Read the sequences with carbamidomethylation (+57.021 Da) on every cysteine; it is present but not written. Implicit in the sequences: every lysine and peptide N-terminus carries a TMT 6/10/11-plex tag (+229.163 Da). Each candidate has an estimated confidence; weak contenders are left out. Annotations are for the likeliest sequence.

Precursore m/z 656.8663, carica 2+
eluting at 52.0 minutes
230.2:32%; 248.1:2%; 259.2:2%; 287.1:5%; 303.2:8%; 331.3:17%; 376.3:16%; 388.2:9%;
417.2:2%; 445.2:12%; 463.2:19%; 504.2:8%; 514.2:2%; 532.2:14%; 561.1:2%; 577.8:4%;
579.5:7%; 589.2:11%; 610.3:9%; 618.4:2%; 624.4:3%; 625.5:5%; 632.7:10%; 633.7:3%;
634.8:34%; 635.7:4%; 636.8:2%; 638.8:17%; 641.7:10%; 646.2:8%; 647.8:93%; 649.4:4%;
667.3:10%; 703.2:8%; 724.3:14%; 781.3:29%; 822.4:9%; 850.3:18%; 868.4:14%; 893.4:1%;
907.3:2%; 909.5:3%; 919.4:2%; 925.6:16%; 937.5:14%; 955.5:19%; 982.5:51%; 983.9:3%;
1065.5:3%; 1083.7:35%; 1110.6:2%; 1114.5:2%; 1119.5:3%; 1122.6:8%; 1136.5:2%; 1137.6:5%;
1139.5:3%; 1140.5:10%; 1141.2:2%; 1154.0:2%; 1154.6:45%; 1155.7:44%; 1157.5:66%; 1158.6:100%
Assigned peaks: 376.3 (y1+) | 463.2 (y2+) | 610.3 (y3+) | 667.3 (y4+) | 724.3 (y5+) | 781.3 (y6+) | 868.4 (y7+) | 925.6 (y8+) | 982.5 (y9+) | 331.3 (b1+) | 388.2 (b2+) | 445.2 (b3+) | 532.2 (b4+) | 589.2 (b5+) | 646.2 (b6+) | 703.2 (b7+) | 850.3 (b8+) | 937.5 (b9+) | 649.4 (y4-H2O+) | 514.2 (b4-H2O+) | 919.4 (b9-H2O+) | 303.2 (a1+) | 417.2 (a3+) | 504.2 (a4+) | 822.4 (a8+) | 909.5 (a9+) | 647.8 (parent-H2O++)
Proposed peptide: TGGSGGGFSK
Match probability: 0.99
Elemental formula: C51[13C]8H95N13[15N]2O18
Monoisotopic mass: 1311.7189 Da
Bonds covered: 9 of 9
Protein's organism: Paratrimastix pyriformis
Precursor neutral mass: 1311.718 Da

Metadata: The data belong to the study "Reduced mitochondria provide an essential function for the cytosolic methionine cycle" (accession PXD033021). Source organism: Paratrimastix pyriformis. Experimental condition: material: cells; tmt channels: differential centrifugation subcellular fractions (LOPIT). The protein sample was treated with trypsin for digestion. Instrument: Orbitrap Fusion, CID. Expect fragment mass errors of up to 0.5 m/z.